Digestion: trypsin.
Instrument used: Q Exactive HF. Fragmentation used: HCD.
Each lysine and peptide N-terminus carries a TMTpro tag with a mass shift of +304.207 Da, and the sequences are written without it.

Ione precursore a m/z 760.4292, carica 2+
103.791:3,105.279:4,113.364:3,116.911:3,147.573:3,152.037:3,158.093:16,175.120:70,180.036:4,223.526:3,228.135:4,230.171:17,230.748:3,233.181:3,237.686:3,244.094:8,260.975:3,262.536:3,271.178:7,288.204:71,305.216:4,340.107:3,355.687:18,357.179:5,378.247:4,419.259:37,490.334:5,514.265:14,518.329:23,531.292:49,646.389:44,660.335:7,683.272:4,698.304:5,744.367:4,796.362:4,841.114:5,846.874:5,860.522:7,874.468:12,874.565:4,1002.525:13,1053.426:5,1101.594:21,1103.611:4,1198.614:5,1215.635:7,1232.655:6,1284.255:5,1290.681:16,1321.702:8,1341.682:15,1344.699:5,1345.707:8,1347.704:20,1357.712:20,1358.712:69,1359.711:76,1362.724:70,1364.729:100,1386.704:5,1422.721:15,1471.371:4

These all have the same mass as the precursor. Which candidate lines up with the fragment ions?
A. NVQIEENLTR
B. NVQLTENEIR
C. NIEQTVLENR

Candidate B.

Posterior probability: 99%
Fragment ions: y1-NH3 at 158.093, y1 at 175.120, VQ internal at 228.135, EN internal at 244.094, y2-NH3 at 271.178, y2 at 288.204, whole tag at 305.216, NEI internal at 357.179, b1 at 419.259, a2 at 490.334, y4-NH3 at 514.265, b2 at 518.329, y4 at 531.292, b3 at 646.389, y5 at 660.335, b5 at 860.522, y7 at 874.468, y8 at 1002.525, y9 at 1101.594, b7 at 1103.611, b8-NH3 at 1215.635, b8 at 1232.655